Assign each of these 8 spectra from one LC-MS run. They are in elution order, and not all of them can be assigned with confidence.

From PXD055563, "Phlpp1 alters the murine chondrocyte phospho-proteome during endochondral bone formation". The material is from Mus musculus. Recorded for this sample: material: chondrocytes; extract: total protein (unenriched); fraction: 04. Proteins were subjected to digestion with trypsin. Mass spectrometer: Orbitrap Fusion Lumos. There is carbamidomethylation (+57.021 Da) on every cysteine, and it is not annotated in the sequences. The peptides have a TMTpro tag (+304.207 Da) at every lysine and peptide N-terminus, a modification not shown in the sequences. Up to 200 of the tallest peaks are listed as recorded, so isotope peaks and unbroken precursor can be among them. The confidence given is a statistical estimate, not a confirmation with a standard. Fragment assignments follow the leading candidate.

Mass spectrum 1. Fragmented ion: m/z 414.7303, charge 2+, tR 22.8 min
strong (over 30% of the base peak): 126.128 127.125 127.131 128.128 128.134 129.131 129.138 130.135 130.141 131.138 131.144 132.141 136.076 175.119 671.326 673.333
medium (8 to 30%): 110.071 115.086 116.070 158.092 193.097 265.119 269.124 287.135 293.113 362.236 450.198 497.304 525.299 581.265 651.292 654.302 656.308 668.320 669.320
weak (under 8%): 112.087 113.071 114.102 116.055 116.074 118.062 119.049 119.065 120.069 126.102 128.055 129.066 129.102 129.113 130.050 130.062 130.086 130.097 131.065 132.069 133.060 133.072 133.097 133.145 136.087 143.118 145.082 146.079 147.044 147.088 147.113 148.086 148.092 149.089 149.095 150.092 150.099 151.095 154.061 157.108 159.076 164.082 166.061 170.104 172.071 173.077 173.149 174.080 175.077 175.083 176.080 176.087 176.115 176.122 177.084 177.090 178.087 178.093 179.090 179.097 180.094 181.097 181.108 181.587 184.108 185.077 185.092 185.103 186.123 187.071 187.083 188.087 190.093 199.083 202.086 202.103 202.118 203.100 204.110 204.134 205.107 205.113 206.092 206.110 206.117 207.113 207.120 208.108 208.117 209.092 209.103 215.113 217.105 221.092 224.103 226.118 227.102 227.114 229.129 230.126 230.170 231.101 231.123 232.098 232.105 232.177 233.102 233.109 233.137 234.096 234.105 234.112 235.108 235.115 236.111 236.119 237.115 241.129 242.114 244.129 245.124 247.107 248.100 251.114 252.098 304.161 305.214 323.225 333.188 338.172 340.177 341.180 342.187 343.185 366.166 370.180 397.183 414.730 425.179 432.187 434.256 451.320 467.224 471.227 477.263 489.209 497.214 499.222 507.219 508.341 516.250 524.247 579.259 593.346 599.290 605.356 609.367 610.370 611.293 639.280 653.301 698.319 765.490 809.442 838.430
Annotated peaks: -
Leading candidate: not identified

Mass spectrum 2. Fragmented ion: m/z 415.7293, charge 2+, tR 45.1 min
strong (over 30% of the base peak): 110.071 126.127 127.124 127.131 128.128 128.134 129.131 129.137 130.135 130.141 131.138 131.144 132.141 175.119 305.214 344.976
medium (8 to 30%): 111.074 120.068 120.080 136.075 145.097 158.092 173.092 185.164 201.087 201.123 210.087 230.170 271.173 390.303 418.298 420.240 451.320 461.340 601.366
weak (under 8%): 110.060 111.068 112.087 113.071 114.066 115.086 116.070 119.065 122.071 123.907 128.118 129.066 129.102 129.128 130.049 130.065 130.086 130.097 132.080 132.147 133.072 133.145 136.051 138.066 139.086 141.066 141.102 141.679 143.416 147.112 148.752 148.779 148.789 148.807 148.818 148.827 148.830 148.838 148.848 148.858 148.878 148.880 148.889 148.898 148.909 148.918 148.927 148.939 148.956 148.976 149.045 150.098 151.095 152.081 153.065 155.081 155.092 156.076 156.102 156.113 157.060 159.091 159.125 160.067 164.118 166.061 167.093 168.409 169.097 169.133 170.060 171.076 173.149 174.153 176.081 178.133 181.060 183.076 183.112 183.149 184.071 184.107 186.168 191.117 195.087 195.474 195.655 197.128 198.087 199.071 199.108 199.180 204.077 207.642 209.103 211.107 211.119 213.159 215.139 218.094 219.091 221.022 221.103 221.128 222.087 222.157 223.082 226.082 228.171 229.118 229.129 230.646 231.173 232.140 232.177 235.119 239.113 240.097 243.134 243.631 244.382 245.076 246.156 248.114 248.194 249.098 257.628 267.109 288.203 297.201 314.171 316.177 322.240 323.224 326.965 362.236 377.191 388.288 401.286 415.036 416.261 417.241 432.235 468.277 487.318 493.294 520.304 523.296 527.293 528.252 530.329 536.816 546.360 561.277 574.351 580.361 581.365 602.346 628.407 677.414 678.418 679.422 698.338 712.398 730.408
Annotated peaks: -
Leading candidate: none found

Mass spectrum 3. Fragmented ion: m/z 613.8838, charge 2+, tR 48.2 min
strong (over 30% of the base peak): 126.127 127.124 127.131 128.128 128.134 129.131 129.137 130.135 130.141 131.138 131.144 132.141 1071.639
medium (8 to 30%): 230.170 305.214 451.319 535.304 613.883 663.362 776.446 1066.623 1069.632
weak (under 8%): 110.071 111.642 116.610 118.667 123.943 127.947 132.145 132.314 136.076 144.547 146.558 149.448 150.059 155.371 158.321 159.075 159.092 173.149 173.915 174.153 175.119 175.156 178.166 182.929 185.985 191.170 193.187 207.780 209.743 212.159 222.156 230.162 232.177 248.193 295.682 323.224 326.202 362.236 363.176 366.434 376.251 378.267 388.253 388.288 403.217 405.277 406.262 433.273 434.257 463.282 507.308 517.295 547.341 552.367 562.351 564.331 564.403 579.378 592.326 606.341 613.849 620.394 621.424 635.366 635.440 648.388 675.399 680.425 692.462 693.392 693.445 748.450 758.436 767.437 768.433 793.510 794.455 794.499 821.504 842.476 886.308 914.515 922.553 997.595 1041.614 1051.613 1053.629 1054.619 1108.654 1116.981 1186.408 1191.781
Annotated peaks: -
Leading candidate: unassigned

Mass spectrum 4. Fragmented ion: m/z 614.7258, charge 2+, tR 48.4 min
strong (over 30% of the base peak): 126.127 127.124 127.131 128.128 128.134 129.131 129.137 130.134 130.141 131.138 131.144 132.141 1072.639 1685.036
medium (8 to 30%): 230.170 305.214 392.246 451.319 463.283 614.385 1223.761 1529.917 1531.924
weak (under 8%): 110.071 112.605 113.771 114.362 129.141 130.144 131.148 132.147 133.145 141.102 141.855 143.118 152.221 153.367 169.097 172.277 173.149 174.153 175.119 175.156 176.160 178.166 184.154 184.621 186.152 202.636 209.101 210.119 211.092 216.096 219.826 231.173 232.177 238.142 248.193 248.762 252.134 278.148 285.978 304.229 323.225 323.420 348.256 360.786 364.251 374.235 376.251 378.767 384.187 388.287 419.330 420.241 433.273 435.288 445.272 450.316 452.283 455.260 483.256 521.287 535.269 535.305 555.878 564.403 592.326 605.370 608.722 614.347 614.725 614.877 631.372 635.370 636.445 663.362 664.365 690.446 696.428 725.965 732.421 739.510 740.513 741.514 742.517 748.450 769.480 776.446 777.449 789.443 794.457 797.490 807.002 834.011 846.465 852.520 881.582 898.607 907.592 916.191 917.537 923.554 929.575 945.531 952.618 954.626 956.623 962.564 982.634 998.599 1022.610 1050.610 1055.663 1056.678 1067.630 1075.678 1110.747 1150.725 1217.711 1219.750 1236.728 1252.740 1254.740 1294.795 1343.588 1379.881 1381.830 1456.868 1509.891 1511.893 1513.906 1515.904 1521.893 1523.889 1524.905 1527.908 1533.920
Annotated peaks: -
Leading candidate: no reliable match

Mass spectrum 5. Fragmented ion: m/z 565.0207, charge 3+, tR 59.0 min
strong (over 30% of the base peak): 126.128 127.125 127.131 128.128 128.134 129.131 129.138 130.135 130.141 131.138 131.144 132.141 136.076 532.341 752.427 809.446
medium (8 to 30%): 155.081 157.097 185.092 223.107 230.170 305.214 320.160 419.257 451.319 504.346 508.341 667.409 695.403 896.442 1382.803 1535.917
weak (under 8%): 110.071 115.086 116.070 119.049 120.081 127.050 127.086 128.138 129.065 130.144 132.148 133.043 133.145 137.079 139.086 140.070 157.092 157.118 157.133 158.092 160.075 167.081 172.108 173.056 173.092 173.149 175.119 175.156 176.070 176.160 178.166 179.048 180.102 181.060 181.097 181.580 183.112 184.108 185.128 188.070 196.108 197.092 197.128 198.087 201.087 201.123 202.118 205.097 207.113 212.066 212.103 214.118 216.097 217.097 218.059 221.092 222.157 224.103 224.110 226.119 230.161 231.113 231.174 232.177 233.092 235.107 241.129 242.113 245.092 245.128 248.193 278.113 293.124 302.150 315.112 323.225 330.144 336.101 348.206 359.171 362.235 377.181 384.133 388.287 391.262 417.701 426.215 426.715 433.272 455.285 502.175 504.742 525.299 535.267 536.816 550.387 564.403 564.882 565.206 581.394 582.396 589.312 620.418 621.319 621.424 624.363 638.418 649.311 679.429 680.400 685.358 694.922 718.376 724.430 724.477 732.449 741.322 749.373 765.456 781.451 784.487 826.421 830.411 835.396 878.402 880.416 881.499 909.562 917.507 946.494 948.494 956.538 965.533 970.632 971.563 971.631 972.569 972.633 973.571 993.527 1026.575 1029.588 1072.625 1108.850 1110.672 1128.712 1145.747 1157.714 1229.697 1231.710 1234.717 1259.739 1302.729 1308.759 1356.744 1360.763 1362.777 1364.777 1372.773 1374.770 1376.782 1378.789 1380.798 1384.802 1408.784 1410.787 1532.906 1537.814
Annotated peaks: 126.13 (reporter), 127.13 (reporter), 127.13 (reporter), 128.13 (reporter), 128.13 (reporter), 128.14 (reporter), 129.13 (reporter), 129.14 (reporter), 130.14 (reporter), 130.14 (reporter), 130.14 (reporter), 131.14 (reporter), 131.14 (reporter), 132.14 (reporter), 132.15 (reporter), 133.15 (reporter), 136.08 (Y immonium), 137.08 (Y immonium iso1), 305.21 (intact tag), 451.32 (y1), 455.29 (b3++), 508.34 (y2), 536.82 (b4++), 621.42 (y3), 784.49 (y4), 881.50 (y5-H2O), 909.56 (b3), 956.54 (y6), 1072.63 (b4)
Leading candidate: KGDYLGK
Posterior probability: 0.70

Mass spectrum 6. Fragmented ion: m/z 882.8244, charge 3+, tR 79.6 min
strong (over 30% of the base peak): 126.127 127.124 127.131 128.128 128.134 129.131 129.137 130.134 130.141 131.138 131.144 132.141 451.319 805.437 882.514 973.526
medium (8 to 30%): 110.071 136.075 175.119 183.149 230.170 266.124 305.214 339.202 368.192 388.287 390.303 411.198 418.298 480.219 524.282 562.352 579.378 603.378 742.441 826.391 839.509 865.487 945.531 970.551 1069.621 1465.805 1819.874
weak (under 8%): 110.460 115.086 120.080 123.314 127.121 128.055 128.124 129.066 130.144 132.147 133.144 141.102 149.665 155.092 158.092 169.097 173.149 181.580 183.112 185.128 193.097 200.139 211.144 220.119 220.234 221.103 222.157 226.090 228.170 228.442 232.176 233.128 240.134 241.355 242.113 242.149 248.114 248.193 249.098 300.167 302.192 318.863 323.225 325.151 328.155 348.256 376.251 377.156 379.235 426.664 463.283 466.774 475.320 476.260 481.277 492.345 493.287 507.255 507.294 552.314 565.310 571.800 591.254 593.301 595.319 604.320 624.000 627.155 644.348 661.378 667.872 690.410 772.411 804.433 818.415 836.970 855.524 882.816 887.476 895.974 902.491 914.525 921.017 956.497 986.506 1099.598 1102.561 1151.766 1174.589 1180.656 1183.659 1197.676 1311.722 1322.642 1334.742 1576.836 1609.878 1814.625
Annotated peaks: -
Leading candidate: no reliable match
A peptide near this m/z would explain some peaks: LGQSDPAPLQHQVDIYQK [z=3] - 451.32 (y1), 475.32 (b2), 579.38 (y2), 603.38 (b3), 690.41 (b4), 742.44 (y3), 805.44 (b5), 855.52 (y4), 902.49 (b6), 970.55 (y5), 973.53 (b7), 1069.62 (y6), 1183.66 (b9), 1197.68 (y7), 1311.72 (b10), 1334.74 (y8), 1576.84 (b12)

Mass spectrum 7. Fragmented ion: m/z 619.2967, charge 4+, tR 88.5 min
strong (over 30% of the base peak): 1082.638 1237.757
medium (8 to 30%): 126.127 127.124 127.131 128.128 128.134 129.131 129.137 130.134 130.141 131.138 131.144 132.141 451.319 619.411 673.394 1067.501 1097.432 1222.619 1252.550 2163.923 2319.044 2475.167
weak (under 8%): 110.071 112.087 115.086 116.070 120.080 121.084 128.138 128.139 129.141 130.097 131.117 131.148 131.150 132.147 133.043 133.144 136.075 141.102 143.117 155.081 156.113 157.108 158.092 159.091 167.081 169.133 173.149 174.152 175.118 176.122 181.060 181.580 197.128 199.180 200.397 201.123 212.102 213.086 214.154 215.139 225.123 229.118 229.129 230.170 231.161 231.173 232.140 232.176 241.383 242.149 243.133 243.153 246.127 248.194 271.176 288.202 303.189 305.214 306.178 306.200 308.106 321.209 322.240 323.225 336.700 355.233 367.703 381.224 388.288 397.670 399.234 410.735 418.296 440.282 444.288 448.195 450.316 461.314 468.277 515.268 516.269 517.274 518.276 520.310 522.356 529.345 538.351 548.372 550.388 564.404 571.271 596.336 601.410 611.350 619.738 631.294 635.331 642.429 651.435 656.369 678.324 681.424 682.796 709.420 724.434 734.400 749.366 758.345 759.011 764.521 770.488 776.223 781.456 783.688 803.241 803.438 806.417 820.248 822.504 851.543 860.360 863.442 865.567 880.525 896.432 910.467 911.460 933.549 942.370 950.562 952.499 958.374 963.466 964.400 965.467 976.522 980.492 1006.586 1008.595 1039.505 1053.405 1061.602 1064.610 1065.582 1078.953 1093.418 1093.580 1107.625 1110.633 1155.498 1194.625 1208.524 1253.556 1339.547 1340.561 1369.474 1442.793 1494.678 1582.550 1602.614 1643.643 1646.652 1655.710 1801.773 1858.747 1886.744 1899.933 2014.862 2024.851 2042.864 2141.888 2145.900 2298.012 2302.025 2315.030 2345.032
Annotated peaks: -
Leading candidate: no reliable match

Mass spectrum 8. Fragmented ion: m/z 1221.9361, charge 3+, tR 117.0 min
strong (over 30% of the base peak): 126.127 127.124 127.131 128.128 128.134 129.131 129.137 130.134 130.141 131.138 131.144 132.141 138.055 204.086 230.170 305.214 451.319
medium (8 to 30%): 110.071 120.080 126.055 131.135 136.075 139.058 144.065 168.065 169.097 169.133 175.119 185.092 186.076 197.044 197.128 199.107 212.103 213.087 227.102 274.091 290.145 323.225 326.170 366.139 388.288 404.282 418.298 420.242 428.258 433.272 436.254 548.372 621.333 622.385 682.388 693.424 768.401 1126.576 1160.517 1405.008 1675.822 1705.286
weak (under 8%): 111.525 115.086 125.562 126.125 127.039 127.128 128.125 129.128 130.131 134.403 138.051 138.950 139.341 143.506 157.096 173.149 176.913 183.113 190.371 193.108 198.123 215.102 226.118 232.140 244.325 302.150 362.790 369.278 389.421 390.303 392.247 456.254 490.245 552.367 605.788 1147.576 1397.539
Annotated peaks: -
Leading candidate: unidentified